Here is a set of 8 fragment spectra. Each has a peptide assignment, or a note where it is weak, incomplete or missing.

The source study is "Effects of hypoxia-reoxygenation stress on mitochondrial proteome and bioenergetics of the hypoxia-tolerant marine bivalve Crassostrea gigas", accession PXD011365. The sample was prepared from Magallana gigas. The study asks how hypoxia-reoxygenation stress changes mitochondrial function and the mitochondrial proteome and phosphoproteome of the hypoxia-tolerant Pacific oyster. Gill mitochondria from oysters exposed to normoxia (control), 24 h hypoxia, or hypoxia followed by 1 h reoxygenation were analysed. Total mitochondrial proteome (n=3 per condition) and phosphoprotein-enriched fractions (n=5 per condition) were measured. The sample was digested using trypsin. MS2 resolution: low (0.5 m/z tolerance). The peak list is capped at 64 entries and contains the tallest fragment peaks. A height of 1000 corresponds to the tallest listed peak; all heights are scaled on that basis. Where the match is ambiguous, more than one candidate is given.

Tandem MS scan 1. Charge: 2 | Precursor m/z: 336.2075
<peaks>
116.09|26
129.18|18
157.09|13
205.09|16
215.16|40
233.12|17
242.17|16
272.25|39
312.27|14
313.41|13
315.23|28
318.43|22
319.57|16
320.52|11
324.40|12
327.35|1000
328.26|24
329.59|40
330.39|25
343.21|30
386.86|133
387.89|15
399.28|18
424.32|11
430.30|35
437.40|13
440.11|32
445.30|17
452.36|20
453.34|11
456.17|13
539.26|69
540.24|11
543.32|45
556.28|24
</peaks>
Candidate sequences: {"GALSVPK": "80%", "none of these": "20%"}
Peak identities:
  272.25 y5^2
  327.35 precursor-18^2
  343.21 y3
  430.30 y4
  543.32 y5

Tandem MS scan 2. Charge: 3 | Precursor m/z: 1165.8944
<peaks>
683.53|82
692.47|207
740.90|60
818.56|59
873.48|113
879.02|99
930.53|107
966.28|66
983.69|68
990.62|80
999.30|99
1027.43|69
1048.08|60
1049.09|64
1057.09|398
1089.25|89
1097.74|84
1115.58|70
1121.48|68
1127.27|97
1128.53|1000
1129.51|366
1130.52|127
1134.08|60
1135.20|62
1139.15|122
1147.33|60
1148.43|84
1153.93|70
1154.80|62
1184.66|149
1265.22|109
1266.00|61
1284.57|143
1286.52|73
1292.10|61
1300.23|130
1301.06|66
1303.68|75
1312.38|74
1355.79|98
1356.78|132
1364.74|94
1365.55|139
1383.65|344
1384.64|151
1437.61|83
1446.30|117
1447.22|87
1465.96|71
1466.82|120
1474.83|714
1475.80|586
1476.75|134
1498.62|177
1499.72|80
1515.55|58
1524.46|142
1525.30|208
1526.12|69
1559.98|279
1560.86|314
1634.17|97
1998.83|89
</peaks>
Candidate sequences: {"LATEQSEEQVLHM(+15.99)EDLQDPGTPTGPPLEYVR": "90%"}
Formula: C150H235N39O55S
Peak identities:
  683.53 b12^2
  692.47 y13^2
  873.48 y7
  879.02 b15^2
  930.53 y8
  990.62 b17-18^2
  999.30 b17^2 or b9-17
  1048.08 b18-18^2
  1057.09 b18^2
  1115.58 b10
  1128.53 y10
  1129.51 y10 isotope
  1134.08 b20^2
  1184.66 b21^2
  1286.52 y12
  1312.38 b24^2
  1365.55 b12
  1383.65 y13
  1384.64 y13 isotope
  1465.96 b27^2
  1498.62 y14
  1499.72 y14 isotope

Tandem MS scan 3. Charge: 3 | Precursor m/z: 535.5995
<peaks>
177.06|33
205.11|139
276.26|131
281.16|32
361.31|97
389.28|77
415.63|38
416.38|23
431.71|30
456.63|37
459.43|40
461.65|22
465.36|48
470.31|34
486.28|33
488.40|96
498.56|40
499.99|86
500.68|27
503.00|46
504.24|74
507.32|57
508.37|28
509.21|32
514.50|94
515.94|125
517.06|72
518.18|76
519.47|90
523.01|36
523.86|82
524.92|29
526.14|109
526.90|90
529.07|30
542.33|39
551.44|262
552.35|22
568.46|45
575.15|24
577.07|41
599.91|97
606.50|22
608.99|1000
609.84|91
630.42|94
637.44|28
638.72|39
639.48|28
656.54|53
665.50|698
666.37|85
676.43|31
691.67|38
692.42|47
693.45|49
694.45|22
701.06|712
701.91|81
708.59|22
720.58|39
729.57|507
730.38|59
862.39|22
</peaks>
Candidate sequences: {"FGALDATVHSVM(+15.99)ANR": "99%"}
Formula: C68H109N21O22S
Peak identities:
  205.11 b2
  276.26 b3
  361.31 a4
  389.28 b4
  465.36 y8^2
  486.28 b5-18
  504.24 b5
  515.94 y9^2
  551.44 y10^2
  599.91 y11-18^2
  608.99 y11^2
  665.50 y12^2
  693.45 y6
  694.45 y6 isotope
  701.06 y13^2
  729.57 y14^2

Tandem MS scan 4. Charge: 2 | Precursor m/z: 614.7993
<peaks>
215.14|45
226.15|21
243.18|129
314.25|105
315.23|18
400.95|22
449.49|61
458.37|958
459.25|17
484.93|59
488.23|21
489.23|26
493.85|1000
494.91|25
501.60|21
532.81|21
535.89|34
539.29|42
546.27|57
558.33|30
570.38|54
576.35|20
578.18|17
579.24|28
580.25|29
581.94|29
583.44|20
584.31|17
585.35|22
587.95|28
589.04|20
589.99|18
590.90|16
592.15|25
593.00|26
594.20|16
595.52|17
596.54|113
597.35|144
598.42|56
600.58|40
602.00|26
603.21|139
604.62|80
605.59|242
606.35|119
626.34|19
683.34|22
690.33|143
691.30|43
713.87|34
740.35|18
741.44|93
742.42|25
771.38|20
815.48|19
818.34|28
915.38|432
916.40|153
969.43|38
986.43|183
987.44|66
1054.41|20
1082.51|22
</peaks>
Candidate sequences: {"IEAPQSGGGQER": "99%"}
Formula: C49H81N17O20
Peak identities:
  215.14 a2
  243.18 b2
  314.25 b3
  458.37 y9^2
  489.23 y4
  493.85 y10^2
  539.29 b5
  546.27 y5
  558.33 y11^2
  585.35 y6-18
  603.21 y6
  605.59 precursor-18^2
  626.34 b6
  683.34 b7
  690.33 y7
  691.30 y7 isotope
  740.35 b8
  818.34 y8
  915.38 y9
  916.40 y9 isotope
  969.43 y10-17
  986.43 y10
  987.44 y10 isotope
  1054.41 b11

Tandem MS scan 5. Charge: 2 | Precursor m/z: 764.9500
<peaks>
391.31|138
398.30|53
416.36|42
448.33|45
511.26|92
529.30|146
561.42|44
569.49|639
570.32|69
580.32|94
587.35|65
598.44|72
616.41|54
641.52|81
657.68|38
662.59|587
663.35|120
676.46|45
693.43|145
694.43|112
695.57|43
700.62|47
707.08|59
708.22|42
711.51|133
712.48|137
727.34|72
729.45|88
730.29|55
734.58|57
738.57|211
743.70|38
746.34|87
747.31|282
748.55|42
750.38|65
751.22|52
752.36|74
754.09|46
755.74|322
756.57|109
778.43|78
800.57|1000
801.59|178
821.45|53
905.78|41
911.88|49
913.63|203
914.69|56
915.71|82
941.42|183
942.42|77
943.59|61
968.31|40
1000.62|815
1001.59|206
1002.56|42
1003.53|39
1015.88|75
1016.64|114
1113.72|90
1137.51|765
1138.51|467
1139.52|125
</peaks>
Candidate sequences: {"ITNSLSIPAALTSIK": "99%"}
Formula: C68H121N17O22
Peak identities:
  398.30 b4-18
  416.36 b4
  448.33 y4
  511.26 b5-18
  529.30 b5
  561.42 y5
  598.44 b6-18
  616.41 b6
  711.51 b7-18
  712.48 b7-17
  729.45 b7
  730.29 b7 isotope
  755.74 precursor-18^2
  800.57 y8
  801.59 y8 isotope
  913.63 y9
  914.69 y9 isotope
  1000.62 y10
  1001.59 y10 isotope
  1113.72 y11

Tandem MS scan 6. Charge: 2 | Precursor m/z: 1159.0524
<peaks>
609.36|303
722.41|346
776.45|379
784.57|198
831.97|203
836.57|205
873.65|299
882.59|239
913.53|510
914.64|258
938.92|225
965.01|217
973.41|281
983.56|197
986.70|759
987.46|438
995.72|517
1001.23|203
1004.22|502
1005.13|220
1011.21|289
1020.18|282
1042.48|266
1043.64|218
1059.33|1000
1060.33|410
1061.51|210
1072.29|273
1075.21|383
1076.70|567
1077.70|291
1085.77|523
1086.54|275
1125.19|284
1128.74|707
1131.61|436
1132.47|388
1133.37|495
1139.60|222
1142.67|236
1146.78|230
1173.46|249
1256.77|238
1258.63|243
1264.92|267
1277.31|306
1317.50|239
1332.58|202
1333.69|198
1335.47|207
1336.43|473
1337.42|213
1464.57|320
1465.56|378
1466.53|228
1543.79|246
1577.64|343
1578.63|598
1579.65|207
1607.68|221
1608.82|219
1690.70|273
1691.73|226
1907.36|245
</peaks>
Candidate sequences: {"LMTPALIIEYIC(+57.02)DKEDTYE": "99%"}
Formula: C103H161N21O35S2
Peak identities:
  609.36 b6-18
  722.41 b7-18
  986.70 y16^2
  1004.22 b17^2
  1042.48 y8-17
  1043.64 y8-17 isotope
  1059.33 y8
  1060.33 y8 isotope
  1085.77 b18^2
  1258.63 b11
  1317.50 y10-18
  1335.47 y10
  1464.57 y11
  1577.64 y12
  1690.70 y13
  1691.73 y13 isotope

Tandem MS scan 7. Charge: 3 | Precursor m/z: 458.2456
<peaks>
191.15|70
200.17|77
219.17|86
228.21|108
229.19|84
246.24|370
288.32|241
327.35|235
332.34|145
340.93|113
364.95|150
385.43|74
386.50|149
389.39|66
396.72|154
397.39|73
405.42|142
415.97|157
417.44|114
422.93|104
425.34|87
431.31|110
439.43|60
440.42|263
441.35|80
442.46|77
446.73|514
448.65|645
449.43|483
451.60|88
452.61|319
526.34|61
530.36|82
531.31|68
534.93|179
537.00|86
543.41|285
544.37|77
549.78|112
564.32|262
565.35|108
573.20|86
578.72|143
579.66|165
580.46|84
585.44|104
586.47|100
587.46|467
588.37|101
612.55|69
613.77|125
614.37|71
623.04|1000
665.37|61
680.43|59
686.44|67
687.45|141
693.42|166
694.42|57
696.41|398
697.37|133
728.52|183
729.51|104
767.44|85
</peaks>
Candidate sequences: {"KATLEHEFELR": "99%"}
Formula: C61H97N17O19
Peak identities:
  200.17 b2
  288.32 y2
  340.93 b6^2
  397.39 b4-17
  405.42 b7^2
  415.97 y6^2 or y10^3
  417.44 y3
  452.61 precursor-18^3
  526.34 b5-17
  537.00 y8^2
  543.41 b5 or b9^2
  564.32 y4
  565.35 y4 isotope
  587.46 y9^2
  623.04 y10^2
  680.43 b6
  693.42 y5
  694.42 y5 isotope

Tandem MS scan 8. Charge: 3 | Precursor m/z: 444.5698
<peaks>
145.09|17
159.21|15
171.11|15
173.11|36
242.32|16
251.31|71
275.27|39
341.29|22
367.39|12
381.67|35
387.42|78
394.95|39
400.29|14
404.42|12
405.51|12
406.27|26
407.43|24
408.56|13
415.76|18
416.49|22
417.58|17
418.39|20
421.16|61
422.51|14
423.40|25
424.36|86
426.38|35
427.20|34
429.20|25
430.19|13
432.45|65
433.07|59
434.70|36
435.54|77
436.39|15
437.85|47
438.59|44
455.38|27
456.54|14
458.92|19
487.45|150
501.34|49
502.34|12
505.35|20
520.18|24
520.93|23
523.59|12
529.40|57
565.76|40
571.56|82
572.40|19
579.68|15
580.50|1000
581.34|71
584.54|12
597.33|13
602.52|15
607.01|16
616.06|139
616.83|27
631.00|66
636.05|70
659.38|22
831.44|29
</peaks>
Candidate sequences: {"ATWGATKDPEKK": "99%"}
Formula: C59H94N16O19
Peak identities:
  173.11 b2
  275.27 y2
  341.29 b3-18
  423.40 y7^2
  487.45 y9^2
  501.34 y4
  502.34 y4 isotope
  529.40 b10^2
  571.56 y10-18^2
  580.50 y10^2
  631.00 y11^2
  831.44 b8